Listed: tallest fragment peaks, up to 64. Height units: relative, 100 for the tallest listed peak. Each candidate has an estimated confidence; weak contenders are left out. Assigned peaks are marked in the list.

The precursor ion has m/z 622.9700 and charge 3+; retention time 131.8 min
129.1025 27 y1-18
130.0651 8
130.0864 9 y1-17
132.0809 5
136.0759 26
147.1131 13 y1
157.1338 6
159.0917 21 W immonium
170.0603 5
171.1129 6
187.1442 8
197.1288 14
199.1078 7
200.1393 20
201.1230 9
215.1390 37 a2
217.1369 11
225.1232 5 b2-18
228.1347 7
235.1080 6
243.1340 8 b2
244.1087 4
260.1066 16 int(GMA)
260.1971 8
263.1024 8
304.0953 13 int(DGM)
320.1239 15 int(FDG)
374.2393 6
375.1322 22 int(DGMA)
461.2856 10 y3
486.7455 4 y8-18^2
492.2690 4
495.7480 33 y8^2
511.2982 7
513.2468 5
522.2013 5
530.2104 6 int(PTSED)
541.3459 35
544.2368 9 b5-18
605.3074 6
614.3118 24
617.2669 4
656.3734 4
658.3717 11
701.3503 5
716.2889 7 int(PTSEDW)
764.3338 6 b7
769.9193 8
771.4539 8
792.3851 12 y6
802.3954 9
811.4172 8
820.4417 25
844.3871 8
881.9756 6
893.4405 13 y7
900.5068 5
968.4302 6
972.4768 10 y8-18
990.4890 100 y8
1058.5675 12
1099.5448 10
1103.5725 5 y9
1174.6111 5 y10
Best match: ELFDGMAIPTSEDWKK, 99%
Chemical formula: C84H127N19O27S
Calculated mass: 1865.8870 Da
Explained intensity: 52%
Bond coverage: 8 of 15
Measured neutral mass: 1865.888 Da

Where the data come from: Sample source (organism): Staphylococcus aureus. Sample conditions: material: cytoplasmic proteins; method: label-free nanoLC-MS/MS. Enzymatic digestion was performed using trypsin.